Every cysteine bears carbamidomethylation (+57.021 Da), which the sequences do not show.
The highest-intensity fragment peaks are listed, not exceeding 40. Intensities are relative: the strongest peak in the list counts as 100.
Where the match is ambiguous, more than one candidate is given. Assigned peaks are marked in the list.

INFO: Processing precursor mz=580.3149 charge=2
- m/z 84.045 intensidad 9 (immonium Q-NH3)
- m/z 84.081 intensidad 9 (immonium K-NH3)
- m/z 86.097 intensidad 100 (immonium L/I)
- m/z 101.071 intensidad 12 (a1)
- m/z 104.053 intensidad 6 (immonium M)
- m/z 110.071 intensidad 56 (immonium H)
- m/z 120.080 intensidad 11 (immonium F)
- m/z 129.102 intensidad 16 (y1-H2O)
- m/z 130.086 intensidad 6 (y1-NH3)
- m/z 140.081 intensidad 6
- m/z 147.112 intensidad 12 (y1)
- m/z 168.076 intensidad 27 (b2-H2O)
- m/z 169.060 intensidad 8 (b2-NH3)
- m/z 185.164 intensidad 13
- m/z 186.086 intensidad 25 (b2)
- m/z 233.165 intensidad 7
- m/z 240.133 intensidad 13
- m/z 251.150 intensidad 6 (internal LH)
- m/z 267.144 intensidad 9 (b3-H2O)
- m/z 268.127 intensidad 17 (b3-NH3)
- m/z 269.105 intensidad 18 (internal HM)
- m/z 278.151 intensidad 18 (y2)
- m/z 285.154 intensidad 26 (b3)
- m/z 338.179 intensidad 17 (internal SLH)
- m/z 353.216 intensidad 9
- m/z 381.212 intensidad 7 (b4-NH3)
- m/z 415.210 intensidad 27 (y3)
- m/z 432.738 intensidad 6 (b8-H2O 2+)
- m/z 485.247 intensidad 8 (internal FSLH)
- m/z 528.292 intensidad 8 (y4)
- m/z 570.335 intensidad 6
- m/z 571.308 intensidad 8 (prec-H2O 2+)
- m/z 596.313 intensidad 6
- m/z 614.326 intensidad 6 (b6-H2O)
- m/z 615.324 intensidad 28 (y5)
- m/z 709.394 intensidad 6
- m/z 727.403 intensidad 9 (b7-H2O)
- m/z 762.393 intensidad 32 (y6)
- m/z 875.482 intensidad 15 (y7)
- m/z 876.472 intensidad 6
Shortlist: {"QGVLFSLHMK": "secure"}
Elemental formula: C53H86N14O13S
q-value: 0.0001
Protein's organism: Nitrospira moscoviensis
Precursor neutral mass: 1158.615 Da

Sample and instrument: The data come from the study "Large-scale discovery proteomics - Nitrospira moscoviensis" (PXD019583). The sample was sourced from Nitrospira moscoviensis. Experimental condition: run type: fraction series; strain: M-1; genome: NZ_CP011801.1; material: cells; medium: NOB mineral salts medium with nitrite; setting: membrane bioreactor, steady state; extract: soluble protein fraction, high pH reversed-phase fractionated; fraction: high pH fraction 7. Digestion enzyme: trypsin. Spectra from Q Exactive.